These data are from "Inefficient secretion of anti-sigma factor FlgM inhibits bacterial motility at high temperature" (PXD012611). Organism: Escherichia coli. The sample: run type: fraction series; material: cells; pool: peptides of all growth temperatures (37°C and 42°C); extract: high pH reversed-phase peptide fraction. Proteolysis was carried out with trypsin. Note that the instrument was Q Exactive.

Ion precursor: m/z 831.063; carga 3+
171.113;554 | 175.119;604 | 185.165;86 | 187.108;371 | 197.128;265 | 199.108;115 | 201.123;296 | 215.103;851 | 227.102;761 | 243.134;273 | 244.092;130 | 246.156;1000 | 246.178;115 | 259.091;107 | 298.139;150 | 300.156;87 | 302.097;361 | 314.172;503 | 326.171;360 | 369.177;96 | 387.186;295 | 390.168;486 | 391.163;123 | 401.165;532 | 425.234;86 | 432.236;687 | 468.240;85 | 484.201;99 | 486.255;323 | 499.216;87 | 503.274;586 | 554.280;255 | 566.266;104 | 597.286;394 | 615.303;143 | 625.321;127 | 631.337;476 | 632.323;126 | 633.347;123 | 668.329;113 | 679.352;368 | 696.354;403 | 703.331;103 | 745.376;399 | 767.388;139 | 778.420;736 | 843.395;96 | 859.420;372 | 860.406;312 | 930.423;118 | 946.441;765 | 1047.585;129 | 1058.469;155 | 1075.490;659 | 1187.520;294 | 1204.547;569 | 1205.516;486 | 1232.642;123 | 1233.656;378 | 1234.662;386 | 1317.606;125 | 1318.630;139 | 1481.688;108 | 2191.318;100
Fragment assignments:
y1 +R	175.119
y2 +A	246.156
y3 +W	432.236
y4 +A	503.274
y5 +Q	631.337
y6 +N	745.376
y7 +N	859.420
y8 +S	946.441
y9 +E	1075.490
y10 +E	1204.547
y11 +L	1317.606
b2 +VA	171.113
b4 +DD	401.165
b6 +IT	615.303
y4-NH3	486.255
y9-NH3	1058.469
y10-NH3	1187.520
y16-NH3++	930.423
b6-H2O	597.286
b7-H2O	696.354
b8-H2O	767.388
internal PE-CO	199.108
internal TV	201.123
internal PE	227.102
internal LE	243.134
internal EE	259.091
internal APE	298.139
internal ADD	302.097
internal PEY	390.168
Candidates:
1) VADDITVAPEYLEESNNQAWAR	confident
Modifications: none
Formula: C108H163N29O39
Monoisotopic mass: 2490.1663 Da
Protein: Putative lipoprotein AcfD homolog (yghJ, P0CK95)
Protein positions: 1342-1363
Observed mass: 2490.167 Da
Order not fixed by the main ion series: V1-A2, I5-T6, V7-Y11